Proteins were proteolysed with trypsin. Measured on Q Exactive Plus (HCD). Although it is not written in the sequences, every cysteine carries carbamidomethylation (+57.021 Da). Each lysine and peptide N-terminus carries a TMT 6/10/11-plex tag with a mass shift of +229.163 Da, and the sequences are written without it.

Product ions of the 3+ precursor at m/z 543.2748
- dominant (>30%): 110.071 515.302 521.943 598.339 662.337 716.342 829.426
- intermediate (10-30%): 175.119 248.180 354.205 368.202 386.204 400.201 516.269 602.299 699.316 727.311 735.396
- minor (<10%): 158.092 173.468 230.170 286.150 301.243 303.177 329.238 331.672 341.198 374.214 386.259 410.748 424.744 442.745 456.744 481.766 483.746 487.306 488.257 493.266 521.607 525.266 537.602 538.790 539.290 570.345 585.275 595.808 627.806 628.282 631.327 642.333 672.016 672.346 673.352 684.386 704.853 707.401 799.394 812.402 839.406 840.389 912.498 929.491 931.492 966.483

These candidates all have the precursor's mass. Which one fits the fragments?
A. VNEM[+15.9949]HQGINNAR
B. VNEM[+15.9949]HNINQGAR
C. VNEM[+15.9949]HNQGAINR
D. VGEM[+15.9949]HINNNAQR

Option D.

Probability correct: 99%
Assigned peaks: y1 (175.12), y2 (303.18), y3 (374.21), y4 (488.26), y5 (602.30), y6 (716.34), y7 (829.43), y8 (966.48), y8++ (483.75), b1 (329.24), b2 (386.26), b3 (515.30), b4 (662.34), b5 (799.39), b5++ (400.20), b6++ (456.74), b9++ (627.81), y1-NH3 (158.09), y2-NH3 (286.15), y5-NH3 (585.28), y6-NH3 (699.32), y7-NH3 (812.40), b4-CH4SO (598.34), b5-CH4SO (735.40), a1 (301.24), a3 (487.31), p-CH4SO+++ (521.94), p-NH3+++ (537.60), imm. H (110.07), cleaved tag (230.17)